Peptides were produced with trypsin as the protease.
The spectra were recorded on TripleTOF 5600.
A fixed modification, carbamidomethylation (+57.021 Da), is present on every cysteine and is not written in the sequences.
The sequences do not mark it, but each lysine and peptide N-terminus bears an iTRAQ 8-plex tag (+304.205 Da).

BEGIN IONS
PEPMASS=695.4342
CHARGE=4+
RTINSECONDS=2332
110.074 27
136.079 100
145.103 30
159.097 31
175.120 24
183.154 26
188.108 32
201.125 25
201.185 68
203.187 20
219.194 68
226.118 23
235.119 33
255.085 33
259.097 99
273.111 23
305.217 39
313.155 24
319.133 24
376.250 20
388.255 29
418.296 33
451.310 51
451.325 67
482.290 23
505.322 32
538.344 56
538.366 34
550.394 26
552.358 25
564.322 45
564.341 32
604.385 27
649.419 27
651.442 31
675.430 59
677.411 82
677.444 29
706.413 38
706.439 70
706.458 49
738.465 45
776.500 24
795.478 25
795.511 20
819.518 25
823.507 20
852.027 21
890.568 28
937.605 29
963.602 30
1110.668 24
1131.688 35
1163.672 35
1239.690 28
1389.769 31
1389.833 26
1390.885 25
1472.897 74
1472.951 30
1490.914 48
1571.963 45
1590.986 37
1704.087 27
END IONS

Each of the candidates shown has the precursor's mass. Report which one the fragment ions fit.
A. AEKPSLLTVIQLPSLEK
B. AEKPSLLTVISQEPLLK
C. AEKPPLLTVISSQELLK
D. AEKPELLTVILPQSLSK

D

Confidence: 0.99
Peak labels: 1472.897 b8-H2O | 451.325 y1 | 538.344 y2 | 1490.914 b8 | 738.465 y4 | 1571.963 b9-H2O | 1163.672 b5 | 651.442 y3 | 937.605 b3 | 1389.833 b7 | 795.478 b9++ | 482.290 y6++ | 852.027 b10++ | 376.250 b1